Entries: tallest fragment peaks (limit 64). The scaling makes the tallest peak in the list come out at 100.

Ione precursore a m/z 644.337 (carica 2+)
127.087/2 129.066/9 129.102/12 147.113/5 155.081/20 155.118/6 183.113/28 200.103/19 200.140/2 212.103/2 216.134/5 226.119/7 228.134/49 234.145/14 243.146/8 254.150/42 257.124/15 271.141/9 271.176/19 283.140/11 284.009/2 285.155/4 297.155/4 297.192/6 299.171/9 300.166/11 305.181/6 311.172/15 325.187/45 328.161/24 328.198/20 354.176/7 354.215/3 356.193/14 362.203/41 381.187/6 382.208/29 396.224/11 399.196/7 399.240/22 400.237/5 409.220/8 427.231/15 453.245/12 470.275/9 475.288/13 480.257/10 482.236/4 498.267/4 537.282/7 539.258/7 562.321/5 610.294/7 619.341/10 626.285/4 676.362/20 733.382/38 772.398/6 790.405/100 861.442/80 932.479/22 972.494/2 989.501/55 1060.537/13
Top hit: AGVAGAAGGGGSIGASK
Match confidence: 99%
Mods: none; Backbone bonds with an ion: 15 of 16; Protein match: Chromobox protein homolog 6 (CBX6, O95503); Location: 396-412; Species: Homo sapiens; Precursor neutral mass: 1286.659 Da; Residues whose order the peaks leave open: A1-G2
Fragment annotation: 129.066: b2, 129.102: y1-18, 147.113: y1, 200.103: int AGA, 200.140: a3, 216.134: y2-18, 228.134: b3, 234.145: y2, 257.124: int GAAG, 271.141: int AGAA, 271.176: a4, 285.155: int GVAG, 299.171: b4, 305.181: y3, 328.198: a5, 356.193: b5, 362.203: y4, 409.220: b6-18, 427.231: b6, 470.275: a7, 475.288: y5, 480.257: b7-18, 498.267: b7, 537.282: b8-18, 562.321: y6, 619.341: y7, 676.362: y8, 733.382: y9, 772.398: y10-18, 790.405: y10, 861.442: y11, 932.479: y12, 989.501: y13, 1060.537: y14

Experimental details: The sample analysed here came from Homo sapiens. For these spectra the fragmentation method was HCD.